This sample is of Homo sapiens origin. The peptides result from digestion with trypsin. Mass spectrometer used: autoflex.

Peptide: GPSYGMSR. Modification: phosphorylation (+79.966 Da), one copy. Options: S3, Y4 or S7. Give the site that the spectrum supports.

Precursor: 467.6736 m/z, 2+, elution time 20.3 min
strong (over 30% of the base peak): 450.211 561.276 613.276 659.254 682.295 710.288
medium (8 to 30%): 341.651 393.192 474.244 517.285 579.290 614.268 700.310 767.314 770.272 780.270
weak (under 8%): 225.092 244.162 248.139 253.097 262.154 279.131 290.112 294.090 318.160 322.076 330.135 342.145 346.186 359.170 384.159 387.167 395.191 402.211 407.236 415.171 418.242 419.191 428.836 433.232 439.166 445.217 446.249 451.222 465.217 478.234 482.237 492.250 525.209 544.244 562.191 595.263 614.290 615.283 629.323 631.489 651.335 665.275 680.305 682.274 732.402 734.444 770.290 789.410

Modification site S3, peptide GPS(ph)YGMSR. The site that agrees with b3 at 322.076 and y5 at 613.276 is S3 and not Y4. The signal assigned to y3 at 393.192, y4 at 450.211 and y5 at 613.276 is compatible with S3 and not with S7.

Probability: 99%
Fragment matches:
* 262.154 = y2
* 393.192 = y3
* 450.211 = y4
* 613.276 = y5
* 780.270 = y6
* 439.166 = y7 2+
* 322.076 = b3
* 595.263 = y5-H2O
* 682.295 = y6-H3PO4
* 341.651 = y6-H3PO4 2+
* 387.167 = b4-H3PO4
* 294.090 = a3